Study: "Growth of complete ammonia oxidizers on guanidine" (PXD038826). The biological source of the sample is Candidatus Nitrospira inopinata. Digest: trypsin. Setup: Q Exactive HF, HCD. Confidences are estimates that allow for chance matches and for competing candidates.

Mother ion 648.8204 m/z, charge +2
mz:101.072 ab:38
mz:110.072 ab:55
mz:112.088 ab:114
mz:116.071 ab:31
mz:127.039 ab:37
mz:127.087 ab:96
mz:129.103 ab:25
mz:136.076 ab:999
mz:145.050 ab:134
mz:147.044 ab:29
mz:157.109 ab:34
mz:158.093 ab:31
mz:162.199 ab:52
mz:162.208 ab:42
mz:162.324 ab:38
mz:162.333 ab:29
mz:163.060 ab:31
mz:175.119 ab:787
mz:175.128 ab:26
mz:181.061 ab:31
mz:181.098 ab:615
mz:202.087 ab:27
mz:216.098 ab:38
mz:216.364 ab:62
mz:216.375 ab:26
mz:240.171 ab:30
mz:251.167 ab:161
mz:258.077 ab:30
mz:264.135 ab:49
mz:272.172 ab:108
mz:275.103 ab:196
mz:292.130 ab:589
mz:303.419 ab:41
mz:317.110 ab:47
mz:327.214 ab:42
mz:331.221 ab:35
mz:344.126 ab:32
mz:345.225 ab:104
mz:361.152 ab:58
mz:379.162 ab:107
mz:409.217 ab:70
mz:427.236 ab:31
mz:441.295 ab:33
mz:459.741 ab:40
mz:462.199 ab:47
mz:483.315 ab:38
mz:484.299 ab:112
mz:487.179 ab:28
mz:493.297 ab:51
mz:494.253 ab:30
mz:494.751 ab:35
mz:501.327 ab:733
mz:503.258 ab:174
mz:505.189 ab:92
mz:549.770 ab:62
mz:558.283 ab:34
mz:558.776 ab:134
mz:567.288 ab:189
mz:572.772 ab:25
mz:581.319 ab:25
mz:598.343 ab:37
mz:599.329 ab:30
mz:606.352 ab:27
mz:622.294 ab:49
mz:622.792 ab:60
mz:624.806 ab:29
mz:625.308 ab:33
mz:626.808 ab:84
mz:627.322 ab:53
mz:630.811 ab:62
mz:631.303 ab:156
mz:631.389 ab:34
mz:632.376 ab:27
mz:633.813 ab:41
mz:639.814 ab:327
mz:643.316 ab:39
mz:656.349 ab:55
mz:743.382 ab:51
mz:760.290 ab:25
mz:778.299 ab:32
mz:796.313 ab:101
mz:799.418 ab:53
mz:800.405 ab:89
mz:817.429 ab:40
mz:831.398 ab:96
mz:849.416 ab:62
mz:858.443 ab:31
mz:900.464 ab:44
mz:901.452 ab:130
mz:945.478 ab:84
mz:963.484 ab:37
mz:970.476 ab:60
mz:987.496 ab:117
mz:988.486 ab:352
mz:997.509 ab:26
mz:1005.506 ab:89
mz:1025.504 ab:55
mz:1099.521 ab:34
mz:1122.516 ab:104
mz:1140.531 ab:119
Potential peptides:
1) YQSTGSGDGIRR	0.99
Modifications: none
Matched intensity: 64%
Cleavages seen: 7 of 11
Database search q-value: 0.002
Taxon: Candidatus Nitrospira
Assignments: 136.076 Imm-Y; 175.119 y1; 501.327 y4; 292.130 b2; 988.486 y10-NH3; 639.814 prec-H2O^2; 275.103 b2-NH3; 567.288 y11^2; 503.258 y10^2; 558.776 y11-NH3^2; 901.452 y9-NH3; 987.496 y10-H2O; 112.088 Imm-R-NH3; 484.299 y4-NH3; 379.162 b3; 1122.516 b11; 796.313 b8; 800.405 y8-NH3; 1005.506 y10; 409.217 y8^2; 361.152 b3-H2O; 656.349 y6-NH3; 799.418 y8-H2O; 743.382 y7-NH3; 264.135 a2; 462.199 b4-H2O; 317.110 GSGD internal; 900.464 y9-H2O; 327.214 GIR internal; 817.429 y8; 459.741 y9^2; 483.315 y4-H2O; 101.072 Imm-Q; 216.098 QS internal; 598.343 y5-H2O; 494.751 y10-H2O^2 isotope; 331.221 y2; 558.283 y11-H2O^2; 157.109 y1-H2O; 778.299 b8-H2O; 158.093 y1-NH3; 494.253 y10-H2O^2; 599.329 y5-NH3